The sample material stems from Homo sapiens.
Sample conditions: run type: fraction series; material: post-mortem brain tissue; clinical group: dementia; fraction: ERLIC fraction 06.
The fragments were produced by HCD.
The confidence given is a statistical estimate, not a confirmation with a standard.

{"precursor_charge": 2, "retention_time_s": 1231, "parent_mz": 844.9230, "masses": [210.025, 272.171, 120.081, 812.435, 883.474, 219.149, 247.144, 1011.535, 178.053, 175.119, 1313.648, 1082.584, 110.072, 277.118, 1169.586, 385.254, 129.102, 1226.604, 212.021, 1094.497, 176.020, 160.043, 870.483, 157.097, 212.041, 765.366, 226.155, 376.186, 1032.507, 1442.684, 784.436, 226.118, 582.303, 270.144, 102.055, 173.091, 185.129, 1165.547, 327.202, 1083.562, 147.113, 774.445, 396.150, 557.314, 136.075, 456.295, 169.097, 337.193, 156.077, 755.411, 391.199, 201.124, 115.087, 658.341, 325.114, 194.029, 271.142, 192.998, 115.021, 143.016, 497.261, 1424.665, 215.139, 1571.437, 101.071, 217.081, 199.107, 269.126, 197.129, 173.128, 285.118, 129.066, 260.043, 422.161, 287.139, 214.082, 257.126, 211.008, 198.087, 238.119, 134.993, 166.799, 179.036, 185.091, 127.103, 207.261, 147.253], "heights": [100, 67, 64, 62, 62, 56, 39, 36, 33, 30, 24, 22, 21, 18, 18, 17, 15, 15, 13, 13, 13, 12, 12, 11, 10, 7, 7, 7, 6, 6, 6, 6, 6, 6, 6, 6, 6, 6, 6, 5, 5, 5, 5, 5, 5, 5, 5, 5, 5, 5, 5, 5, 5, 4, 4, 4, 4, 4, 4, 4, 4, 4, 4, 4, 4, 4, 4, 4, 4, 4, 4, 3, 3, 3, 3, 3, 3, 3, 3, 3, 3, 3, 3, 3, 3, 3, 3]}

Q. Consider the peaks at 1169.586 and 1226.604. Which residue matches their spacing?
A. The gap comes to 57.018. The residue that fits is glycine (G), residue mass 57.021.

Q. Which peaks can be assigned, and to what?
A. 175.119 y_1, 272.171 y_2, 385.254 y_3, 456.295 y_4, 755.411 y_7, 812.435 y_8, 883.474 y_9, 1011.535 y_10, 1082.584 y_11, 1169.586 y_12, 1226.604 y_13, 1313.648 y_14, 1442.684 y_15, 247.144 b_2, 376.186 b_3, 1424.665 y_15-H2O, 219.149 a_2, 129.066 int. AG, 185.129 int. AL, 217.081 int. ES, 257.126 int. QAG, 277.118 int. FE, 101.071 imm. Q, 102.055 imm. E, 120.081 imm. F

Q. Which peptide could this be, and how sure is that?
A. VFESGSAQAGGNQALPR
Probability correct: 99%
Next best: none

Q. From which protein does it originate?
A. Mannosyl-oligosaccharide glucosidase (MOGS, Q13724), residues 335 to 351.